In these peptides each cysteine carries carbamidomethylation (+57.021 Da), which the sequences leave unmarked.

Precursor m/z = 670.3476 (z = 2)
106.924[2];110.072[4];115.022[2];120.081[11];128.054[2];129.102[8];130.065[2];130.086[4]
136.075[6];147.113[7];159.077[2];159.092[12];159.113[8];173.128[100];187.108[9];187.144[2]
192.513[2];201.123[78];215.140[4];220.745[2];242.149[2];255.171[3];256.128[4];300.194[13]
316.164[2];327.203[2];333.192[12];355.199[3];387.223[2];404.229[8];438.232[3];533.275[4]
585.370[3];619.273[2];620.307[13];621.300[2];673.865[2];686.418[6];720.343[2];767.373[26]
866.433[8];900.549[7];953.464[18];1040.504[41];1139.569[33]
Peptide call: SIVSSVFSEAWK
Match confidence: confident, 99%
Next best: n/a
Elemental formula: C62H94N14O19
Calculated mass: 1338.6820 Da
Share of listed intensity explained: 85%
Bonds covered: 10 of 11
Labelled peaks:
| m/z | ion |
|---|---|
| 120.081 | imm(F) |
| 129.102 | y1-H2O+ |
| 130.086 | y1-NH3+ |
| 147.113 | y1+ |
| 159.092 | imm(W) |
| 159.113 | VS-CO internal |
| 173.128 | a2+ |
| 187.108 | VS internal |
| 201.123 | b2+ |
| 300.194 | b3+ |
| 316.164 | y2-NH3+ |
| 333.192 | y2+ |
| 387.223 | b4+ |
| 404.229 | y3+ |
| 533.275 | y4+ |
| 620.307 | y5+ |
| 767.373 | y6+ |
| 866.433 | y7+ |
| 953.464 | y8+ |
| 1040.504 | y9+ |
| 1139.569 | y10+ |

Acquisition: Sample origin: Homo sapiens. Sample conditions: run type: fraction series; strain: Hep3B; material: cells; health: hepatocellular carcinoma; method: Q Exactive, data-dependent LC-MS/MS; fraction: fraction 15. Tandem mass spectra were obtained by HCD.